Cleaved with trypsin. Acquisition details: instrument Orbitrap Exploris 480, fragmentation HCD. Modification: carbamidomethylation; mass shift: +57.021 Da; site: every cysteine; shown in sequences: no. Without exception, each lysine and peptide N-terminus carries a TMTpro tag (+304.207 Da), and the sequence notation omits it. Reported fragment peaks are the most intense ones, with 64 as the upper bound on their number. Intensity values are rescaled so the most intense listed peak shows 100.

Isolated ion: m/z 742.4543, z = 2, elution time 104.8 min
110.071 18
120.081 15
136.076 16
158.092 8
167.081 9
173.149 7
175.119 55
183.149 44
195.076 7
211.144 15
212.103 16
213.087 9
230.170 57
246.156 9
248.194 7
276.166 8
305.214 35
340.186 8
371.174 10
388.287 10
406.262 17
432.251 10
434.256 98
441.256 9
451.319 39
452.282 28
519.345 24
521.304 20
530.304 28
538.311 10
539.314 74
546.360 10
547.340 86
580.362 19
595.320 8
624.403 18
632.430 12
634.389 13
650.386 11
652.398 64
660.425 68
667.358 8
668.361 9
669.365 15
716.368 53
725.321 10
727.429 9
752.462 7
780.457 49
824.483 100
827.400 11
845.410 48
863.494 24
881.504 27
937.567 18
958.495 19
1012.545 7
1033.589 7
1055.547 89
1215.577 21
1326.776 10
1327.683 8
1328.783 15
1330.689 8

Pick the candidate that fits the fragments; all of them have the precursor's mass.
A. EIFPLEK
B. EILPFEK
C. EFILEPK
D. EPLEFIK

Answer: B

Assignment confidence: confident, 99%
Peak labels:
F immonium	120.081
intact tag	305.214
a1	406.262
b1	434.256
y1	451.319
a2	519.345
b2	547.340
y2	580.362
a3	632.430
b3	660.425
y3	727.429
y4	824.483
y5	937.567
b6	1033.589